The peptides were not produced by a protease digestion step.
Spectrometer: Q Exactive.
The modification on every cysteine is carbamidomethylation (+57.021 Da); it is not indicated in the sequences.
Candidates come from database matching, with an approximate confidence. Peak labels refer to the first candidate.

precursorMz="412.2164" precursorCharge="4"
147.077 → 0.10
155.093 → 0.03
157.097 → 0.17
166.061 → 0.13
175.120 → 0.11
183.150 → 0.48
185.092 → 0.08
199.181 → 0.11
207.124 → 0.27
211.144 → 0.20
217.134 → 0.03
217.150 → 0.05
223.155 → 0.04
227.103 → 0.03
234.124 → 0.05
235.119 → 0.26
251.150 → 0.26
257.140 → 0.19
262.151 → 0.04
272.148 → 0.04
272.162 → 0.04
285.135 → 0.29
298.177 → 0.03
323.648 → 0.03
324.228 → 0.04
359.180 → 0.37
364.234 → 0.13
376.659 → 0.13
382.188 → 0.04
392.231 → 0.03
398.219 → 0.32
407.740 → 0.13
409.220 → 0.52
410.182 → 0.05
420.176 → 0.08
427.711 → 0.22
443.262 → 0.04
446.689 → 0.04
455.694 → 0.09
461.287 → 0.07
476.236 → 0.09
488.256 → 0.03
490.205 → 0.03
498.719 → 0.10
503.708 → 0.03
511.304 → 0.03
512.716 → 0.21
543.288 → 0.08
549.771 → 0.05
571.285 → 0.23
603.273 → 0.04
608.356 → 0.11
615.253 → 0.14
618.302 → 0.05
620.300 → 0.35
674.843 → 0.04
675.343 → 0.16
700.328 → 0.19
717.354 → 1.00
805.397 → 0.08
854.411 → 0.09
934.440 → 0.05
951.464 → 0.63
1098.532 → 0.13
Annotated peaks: 147.077 y1 | 620.300 y5 | 717.354 y6 | 359.180 y6++ | 854.411 y7 | 427.711 y7++ | 951.464 y8 | 476.236 y8++ | 1098.532 y9 | 549.771 y9++ | 618.302 y10++ | 674.843 y11++ | 185.092 b2 | 298.177 b3 | 603.273 y5-NH3 | 700.328 y6-NH3 | 934.440 y8-NH3 | 157.097 a2 | 324.228 int. PII | 364.234 int. IIH | 382.188 int. HFP | 398.219 int. IHF | 461.287 int. PIIH | 511.304 int. IIHF | 571.285 int. PSRTE | 608.356 int. PIIHF
Putative peptide: SPIIHFPHPSRTEQ
Confidence in the match: confident, 99%
Modified residues: none
Matched intensity: 50%
Taxon: Mus musculus